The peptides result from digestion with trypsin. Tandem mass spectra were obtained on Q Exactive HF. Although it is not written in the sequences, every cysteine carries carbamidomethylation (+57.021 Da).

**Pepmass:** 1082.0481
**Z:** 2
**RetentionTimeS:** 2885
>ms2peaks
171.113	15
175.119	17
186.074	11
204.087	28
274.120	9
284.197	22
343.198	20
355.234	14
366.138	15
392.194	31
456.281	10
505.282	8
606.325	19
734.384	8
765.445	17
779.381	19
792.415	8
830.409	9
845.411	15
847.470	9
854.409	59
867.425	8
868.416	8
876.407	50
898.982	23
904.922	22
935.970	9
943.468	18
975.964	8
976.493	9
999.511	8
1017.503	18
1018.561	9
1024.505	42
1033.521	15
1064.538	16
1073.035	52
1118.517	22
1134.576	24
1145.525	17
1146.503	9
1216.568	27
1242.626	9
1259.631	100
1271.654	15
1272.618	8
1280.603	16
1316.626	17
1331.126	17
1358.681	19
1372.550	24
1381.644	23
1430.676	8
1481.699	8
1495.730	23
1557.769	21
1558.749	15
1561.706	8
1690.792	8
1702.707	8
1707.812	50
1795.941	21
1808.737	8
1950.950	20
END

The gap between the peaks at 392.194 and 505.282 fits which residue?
They sit 113.088 apart, and that matches leucine or isoleucine (L/I) (residue mass 113.084).

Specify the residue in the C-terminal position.
The residue is lysine (K).

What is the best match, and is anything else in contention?
GILATPDHSHTGELQTLNMK [99%]

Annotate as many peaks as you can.
| m/z | ion |
|---|---|
| 171.113 | b2 |
| 284.197 | b3 |
| 343.198 | int. LQT |
| 355.234 | b4 |
| 392.194 | y3 |
| 456.281 | b5 |
| 505.282 | y4 |
| 606.325 | y5 |
| 734.384 | y6 |
| 779.381 | b15^2+ |
| 845.411 | y15-18^2+ |
| 847.470 | y7 |
| 854.409 | y15^2+ |
| 904.922 | y16^2+ |
| 943.468 | b18^2+ |
| 1033.521 | y9 |
| 1073.035 | parent-18^2+ |
| 1134.576 | y10 |
| 1271.654 | y11 |
| 1316.626 | b13 |
| 1358.681 | y12 |
| 1495.730 | y13 |
| 1557.769 | b15 |
| 1690.792 | y15-17 |
| 1707.812 | y15 |

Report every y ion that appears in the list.
y3, y4, y5, y6, y7, y9, y10, y11, y12, y13, y15 and y16.

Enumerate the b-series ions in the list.
b2, b3, b4, b5, b13, b15 and b18.